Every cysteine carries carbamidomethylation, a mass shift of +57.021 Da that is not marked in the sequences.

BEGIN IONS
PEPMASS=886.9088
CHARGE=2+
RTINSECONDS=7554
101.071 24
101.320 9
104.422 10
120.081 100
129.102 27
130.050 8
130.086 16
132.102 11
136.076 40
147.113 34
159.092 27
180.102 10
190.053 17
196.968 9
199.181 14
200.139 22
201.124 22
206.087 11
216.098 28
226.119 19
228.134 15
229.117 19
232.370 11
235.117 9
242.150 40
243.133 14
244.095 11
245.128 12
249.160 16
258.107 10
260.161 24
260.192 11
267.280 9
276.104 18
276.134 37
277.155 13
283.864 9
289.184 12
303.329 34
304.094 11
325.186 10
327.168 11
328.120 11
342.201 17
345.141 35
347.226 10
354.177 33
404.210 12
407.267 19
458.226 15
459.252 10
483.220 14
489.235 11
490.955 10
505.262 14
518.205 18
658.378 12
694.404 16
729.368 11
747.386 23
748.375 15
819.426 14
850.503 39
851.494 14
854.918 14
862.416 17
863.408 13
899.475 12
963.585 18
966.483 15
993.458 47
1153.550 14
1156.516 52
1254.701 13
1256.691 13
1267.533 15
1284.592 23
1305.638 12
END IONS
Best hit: LDIM[Oxidation]QYMDELTDAAK
ID confidence: 99%
Close rivals: none found
Modified residues: oxidation on M4; Formula: C75H121N17O28S2; Explained intensity: 32%; Cleavages seen: 11 of 14; Observed mass: 1771.803 Da; Stretches of unproven order: L1-D2, E9-L10
Peak assignments: imm(Q) (101.071); y1-H2O+ (129.102); y1-NH3+ (130.086); imm(Y) (136.076); y1+ (147.113); y2-H2O+ (200.139); a2+ (201.124); b2+ (229.117); int. DAA (258.107); y3+ (289.184); b3+ (342.201); y4+ (404.210); b4+ (489.235); y5+ (505.262); y7-H2O+ (729.368); y7+ (747.386); y8+ (862.416); y9+ (993.458); y10+ (1156.516); y11-NH3+ (1267.533); y11+ (1284.592)

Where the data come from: enzyme=trypsin. Fragmentation mode: HCD.